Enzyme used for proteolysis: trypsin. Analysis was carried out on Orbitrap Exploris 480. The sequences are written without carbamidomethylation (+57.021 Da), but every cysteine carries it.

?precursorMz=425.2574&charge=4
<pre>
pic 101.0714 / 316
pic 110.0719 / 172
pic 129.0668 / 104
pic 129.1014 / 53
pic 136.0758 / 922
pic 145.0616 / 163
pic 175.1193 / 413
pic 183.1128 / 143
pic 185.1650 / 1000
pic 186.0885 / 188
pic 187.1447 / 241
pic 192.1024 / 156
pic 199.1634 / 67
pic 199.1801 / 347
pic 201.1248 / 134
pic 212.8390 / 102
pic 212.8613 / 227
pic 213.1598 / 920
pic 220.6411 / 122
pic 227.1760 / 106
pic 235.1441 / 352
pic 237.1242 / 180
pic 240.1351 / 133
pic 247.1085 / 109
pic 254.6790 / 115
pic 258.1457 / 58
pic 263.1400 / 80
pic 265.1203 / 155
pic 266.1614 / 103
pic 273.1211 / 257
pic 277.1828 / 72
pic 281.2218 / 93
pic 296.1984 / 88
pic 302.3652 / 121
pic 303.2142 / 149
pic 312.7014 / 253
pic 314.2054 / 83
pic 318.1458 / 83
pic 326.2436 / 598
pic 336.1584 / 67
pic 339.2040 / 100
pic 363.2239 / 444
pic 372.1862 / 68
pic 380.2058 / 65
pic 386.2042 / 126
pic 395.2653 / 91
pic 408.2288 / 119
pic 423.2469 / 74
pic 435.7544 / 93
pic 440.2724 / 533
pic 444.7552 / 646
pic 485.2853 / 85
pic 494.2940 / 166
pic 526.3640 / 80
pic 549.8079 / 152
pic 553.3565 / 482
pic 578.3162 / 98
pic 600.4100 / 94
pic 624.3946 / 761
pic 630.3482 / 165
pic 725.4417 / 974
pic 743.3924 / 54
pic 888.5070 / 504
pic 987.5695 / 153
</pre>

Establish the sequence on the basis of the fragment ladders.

The neutral mass of the precursor (m/z 425.2574, 4+) is 1697.000 Da.

y series, read from the C-terminus, starting from water plus a proton (19.018):
y1 175.1193: +156.1015 = R
y2 303.2142: +128.0949 = K
y3 440.2724: +137.0582 = H
y4 553.3565: +113.0841 = L/I
y5 624.3946: +71.0381 = A
y6 725.4417: +101.0471 = T
y7 888.5070: +163.0653 = Y
y8 987.5695: +99.0625 = V
The gap from the last y ion to the whole peptide (MH+) is 710.44, which corresponds to a gap of unknown composition

b series, N-terminal end first, starting from the mass of a proton (1.007):
b2 213.1598: +212.1525 = possibly L/I + V (order not shown)
b3 326.2436: +113.0838 = L/I
b5 526.3640: +200.1204 = possibly L/I + S, or T + V (order not shown)

Across the two ladders, b 526.3640 to the complement of y 987.5695: 185.08 = possibly A + N, or G + Q (order not shown)

From these steps alone: <212.1525>L<200.1204><185.08>VYTALHKR. Any L could be I.

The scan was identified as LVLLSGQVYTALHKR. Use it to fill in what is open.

212.1525 = LV (calculated 212.152)
200.1204 = LS (calculated 200.116)
185.08 = GQ (calculated 185.080)
The peptide's calculated mass is 1696.999 Da.

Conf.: confident
Peak labels: 101.07 [immonium Q], 110.07 [immonium H], 136.08 [immonium Y], 145.06 [internal-SG], 175.12 [y1], 183.11 [internal-LS-H2O], 185.17 [a2], 186.09 [internal-GQ], 199.18 [internal-LL-CO], 201.12 [internal-LS], 213.16 [b2], 220.64 [y3^2+], 227.18 [internal-LL], 235.14 [internal-VY-CO], 237.12 [internal-YT-CO], 240.14 [internal-LSG-H2O], 247.11 [internal-YT-H2O], 258.15 [internal-LSG], 263.14 [internal-VY], 265.12 [internal-YT], 266.16 [internal-HK], 273.12 [internal-SGQ], 277.18 [y4^2+], 296.20 [internal-LLS-H2O], 303.21 [y2], 312.70 [y5^2+], 314.21 [internal-LLS], 318.15 [internal-YTA-H2O], 326.24 [b3], 336.16 [internal-YTA], 363.22 [y6^2+], 372.19 [internal-SGQV], 386.20 [internal-LSGQ], 423.25 [y3-NH3], 435.75 [y7-H2O^2+], 440.27 [y3], 444.76 [y7^2+], 485.29 [y8-H2O^2+], 494.29 [y8^2+], 526.36 [b5], 549.81 [y9-NH3^2+], 553.36 [y4], 578.32 [y10-NH3^2+], 624.39 [y5], 630.35 [y11^2+], 725.44 [y6], 888.51 [y7], 987.57 [y8]